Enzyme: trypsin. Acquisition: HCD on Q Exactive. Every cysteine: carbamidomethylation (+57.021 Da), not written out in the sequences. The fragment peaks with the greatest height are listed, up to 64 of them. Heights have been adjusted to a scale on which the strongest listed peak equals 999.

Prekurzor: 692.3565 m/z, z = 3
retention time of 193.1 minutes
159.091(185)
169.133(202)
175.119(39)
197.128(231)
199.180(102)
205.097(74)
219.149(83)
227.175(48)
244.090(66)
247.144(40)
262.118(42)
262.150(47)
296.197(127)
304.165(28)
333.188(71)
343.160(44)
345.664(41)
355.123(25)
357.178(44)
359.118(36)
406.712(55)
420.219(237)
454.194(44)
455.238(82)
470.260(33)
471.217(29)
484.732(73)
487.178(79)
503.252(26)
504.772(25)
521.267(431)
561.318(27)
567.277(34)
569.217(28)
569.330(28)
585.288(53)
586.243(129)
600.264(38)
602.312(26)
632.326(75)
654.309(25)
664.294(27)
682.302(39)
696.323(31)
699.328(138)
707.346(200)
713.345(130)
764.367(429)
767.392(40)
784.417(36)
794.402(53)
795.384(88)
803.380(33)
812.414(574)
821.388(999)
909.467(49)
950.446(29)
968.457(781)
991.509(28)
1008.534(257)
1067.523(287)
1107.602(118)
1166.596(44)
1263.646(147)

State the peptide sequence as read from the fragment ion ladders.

For the precursor at m/z 692.3565 in charge state 3+, the neutral mass is 2074.048 Da.

y-ion ladder, read starting at the C-terminus, from H2O plus a proton (19.018):
y1 175.119: +156.101 = R
y2 262.150: +87.031 = S
y3 333.188: +71.038 = A
y4 420.219: +87.031 = S
y5 521.267: +101.048 = T
y6 707.346: +186.079 = W
y7 764.367: +57.021 = G
y8 821.388: +57.021 = G
y9 968.457: +147.069 = F
y10 1067.523: +99.066 = V
y11 1166.596: +99.073 = V
y12 1263.646: +97.050 = P
From the last y ion up to MH+: 811.41 = an unread stretch

The b series is read from the N-terminus and starts from a proton (1.007):
b2 227.175: +226.168 = tentatively L/I + L/I
b4 470.260: +243.085 = tentatively D + Q, or E + N, or G + W, order unknown
b5 585.288: +115.028 = D
b6 713.345: +128.057 = Q
b7 812.414: +99.069 = V
b8 909.467: +97.053 = P
b9 1008.534: +99.067 = V
b10 1107.602: +99.068 = V

Reading, N- to C-terminus: {226.168}{243.085}DQVPVVFGGWTSASR (unresolved stretches are given as masses).

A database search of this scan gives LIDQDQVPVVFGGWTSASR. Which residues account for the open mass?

226.168 Da is LI, whose residues add up to 226.168.
243.085 Da is DQ, whose residues add up to 243.086.
Its calculated mass is 2074.048 Da, and the precursor gives 2074.048.

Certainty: 99%
Ions assigned: 175.119 y1 +R, 262.150 y2 +S, 333.188 y3 +A, 420.219 y4 +S, 521.267 y5 +T, 707.346 y6 +W, 764.367 y7 +G, 821.388 y8 +G, 968.457 y9 +F, 484.732 y9^2, 1067.523 y10 +V, 1166.596 y11 +V, 1263.646 y12 +P, 632.326 y12^2, 227.175 b2 +LI, 470.260 b4 +DQ, 585.288 b5 +D, 713.345 b6 +Q, 812.414 b7 +V, 909.467 b8 +P, 1008.534 b9 +V, 1107.602 b10 +V, 503.252 y5-H2O, 345.664 y6-NH3^2, 803.380 y8-H2O, 950.446 y9-H2O, 567.277 b5-H2O, 696.323 b6-NH3, 794.402 b7-H2O, 795.384 b7-NH3, 991.509 b9-NH3, 199.180 a2, 784.417 a7, 169.133 internal VP-CO, 197.128 internal VP, 205.097 internal FG, 219.149 internal VF-CO, 244.090 internal DQ, 247.144 internal VF, 262.118 internal FGG, 296.197 internal VPV, 304.165 internal VFG, 343.160 internal DQV, 357.178 internal IDQ, 359.118 internal DQD, 471.217 internal QDQV, 487.178 internal DQDQ, 159.091 imm W